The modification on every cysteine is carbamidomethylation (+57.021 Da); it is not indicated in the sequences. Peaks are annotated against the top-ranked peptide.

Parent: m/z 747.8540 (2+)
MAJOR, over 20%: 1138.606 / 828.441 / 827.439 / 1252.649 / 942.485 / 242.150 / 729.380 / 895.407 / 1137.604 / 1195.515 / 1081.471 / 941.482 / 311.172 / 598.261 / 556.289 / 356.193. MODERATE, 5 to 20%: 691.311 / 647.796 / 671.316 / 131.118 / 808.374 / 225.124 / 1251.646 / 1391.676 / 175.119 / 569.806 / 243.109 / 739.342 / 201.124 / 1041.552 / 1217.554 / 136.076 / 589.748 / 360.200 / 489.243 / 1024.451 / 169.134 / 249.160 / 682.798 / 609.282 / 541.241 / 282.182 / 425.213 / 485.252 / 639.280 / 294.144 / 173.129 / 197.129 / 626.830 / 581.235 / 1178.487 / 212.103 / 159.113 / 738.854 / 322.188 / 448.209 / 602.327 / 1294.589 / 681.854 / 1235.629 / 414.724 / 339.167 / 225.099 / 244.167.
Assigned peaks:
y1: 175.119
y2: 322.188
y3: 485.252
y4: 556.289
y5: 671.316
y6: 808.374
y7: 895.407
y7 2+: 448.209
y8: 1024.451
y9: 1081.471
y9 2+: 541.241
y10: 1195.515
y10 2+: 598.261
y11: 1294.589
y11 2+: 647.796
y12 2+: 691.311
b2: 201.124
y10-NH3: 1178.487
y10-NH3 2+: 589.748
y11-NH3 2+: 639.280
y12-NH3 2+: 682.798
b3-H2O: 282.182
a2: 173.129
p-H2O 2+: 738.854
p-NH3 2+: 739.342
imm. Y: 136.076
Peptide call: LSVNGESHDAYFR (confidence 99%)
Mods: none
Chemical formula: C65H95N19O22
Calculated monoisotopic mass: 1493.6899 Da
Precursor error: +2.4 ppm
Cleavages seen: 12 of 12
Protein's organism: Segatella baroniae
Residues the ladder does not order: none
Further peaks fit a co-eluting peptide: IQNPVNPQLEANR/2 at m/z 746.90, with b2 242.150, b3 356.193, y3 360.200, y4 489.243, y5 602.327, y7 827.439, y8 941.482, y10 1137.604, y11 1251.646

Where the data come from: The sample originates from Segatella baroniae B14. Sample details: strain: B14; material: cells; medium: M2-B. Protein digestion was performed with trypsin. Spectra were acquired by HCD fragmentation; the instrument was Q Exactive HF.